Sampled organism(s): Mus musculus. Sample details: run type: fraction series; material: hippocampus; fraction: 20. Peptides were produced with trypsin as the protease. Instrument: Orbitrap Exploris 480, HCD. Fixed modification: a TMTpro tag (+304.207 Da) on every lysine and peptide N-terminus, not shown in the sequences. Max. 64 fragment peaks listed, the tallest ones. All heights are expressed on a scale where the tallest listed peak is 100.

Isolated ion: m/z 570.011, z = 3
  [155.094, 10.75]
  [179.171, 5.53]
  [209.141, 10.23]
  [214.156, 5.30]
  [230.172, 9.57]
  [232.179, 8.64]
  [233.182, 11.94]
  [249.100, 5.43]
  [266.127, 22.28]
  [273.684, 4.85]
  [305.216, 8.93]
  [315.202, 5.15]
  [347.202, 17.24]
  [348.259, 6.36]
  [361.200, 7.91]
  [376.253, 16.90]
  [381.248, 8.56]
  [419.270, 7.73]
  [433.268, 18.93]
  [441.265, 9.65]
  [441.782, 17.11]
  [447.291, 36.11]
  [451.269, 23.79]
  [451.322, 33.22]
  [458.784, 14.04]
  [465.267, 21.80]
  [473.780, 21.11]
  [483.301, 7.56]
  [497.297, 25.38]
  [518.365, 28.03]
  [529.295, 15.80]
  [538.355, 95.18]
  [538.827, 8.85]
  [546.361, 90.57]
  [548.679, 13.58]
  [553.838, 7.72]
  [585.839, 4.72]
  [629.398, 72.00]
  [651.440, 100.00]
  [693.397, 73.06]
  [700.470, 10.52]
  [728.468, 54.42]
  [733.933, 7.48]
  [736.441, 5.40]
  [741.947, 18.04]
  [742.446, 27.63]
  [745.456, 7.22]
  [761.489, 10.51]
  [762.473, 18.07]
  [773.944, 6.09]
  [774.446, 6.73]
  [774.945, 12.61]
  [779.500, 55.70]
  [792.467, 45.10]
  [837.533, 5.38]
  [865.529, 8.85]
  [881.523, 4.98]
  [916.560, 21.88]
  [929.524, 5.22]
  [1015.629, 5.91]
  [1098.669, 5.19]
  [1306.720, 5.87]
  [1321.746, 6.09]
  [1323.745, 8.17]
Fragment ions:
ion	m/z
int HQ	266.13
tag ion	305.22
a1	348.26
b1	376.25
y4-H2O++	381.25
b2	447.29
y1	451.32
y5++	458.78
b6++	465.27
a3	518.37
b7++	529.30
y2	538.36
b3	546.36
p-CH4SO+++	548.68
b8++	585.84
b4-CH4SO	629.40
y3	651.44
b4	693.40
b5-CH4SO	728.47
y4-H2O	761.49
y4-NH3	762.47
y4	779.50
b5	792.47
b6-CH4SO	865.53
y5	916.56
b6	929.52
y6	1015.63
y7-CH4SO	1098.67
ID: AAVM[Oxidation]VHQLSK, probability 0.99
Chemical formula: C63[13C]14H132N16[15N]4O20S | Calculated mass: 1706.9999 Da | From protein: Catenin beta-1 (Ctnnb1, Q02248) | Taxon: Mus musculus